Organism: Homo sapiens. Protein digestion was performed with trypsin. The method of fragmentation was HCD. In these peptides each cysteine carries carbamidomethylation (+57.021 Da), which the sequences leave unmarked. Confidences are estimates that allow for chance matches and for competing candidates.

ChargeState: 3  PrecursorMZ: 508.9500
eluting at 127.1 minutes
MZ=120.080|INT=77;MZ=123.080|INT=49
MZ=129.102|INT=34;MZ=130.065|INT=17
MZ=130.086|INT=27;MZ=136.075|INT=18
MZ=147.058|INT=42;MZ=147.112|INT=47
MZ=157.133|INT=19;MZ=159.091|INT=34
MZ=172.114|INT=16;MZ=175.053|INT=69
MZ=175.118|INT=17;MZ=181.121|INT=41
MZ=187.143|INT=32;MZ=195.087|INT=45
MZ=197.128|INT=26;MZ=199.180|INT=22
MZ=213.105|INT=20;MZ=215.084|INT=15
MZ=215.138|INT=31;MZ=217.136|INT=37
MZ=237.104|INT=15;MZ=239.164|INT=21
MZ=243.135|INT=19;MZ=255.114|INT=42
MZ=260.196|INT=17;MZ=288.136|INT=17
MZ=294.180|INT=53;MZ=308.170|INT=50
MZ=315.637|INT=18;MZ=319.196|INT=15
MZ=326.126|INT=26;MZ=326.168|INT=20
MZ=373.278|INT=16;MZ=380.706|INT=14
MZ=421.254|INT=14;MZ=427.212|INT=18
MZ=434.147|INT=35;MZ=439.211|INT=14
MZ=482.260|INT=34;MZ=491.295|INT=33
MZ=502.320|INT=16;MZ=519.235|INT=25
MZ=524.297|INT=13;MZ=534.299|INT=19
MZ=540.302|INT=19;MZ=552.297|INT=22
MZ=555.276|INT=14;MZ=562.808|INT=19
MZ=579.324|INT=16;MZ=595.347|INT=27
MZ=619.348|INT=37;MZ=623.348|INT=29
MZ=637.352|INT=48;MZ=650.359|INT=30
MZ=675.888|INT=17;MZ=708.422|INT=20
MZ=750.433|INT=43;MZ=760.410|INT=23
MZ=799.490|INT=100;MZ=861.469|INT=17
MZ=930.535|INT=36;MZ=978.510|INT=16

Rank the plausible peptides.
(+43.01)-MLLGHMPTVELLK
Probability: 90%

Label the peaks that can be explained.
147.112	y1
260.196	y2
373.278	y3
187.143	y3²⁺
502.320	y4
799.490	y7
930.535	y8
534.299	y9²⁺
562.808	y10²⁺
619.348	y11²⁺
675.888	y12²⁺
175.053	b1
288.136	b2
129.102	y1-H2O
130.086	y1-NH3
147.058	a1
308.170	int(LGH)
326.126	int(GHM)
421.254	int(LLGH)
439.211	int(LGHM)
540.302	int(PTVEL)

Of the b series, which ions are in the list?
b1 and b2.

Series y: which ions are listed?
y1, y2, y3, y4, y7, y8, y9, y10, y11 and y12.

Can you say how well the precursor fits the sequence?
The m/z should be 508.9474 in theory, so the error is +5.1 ppm.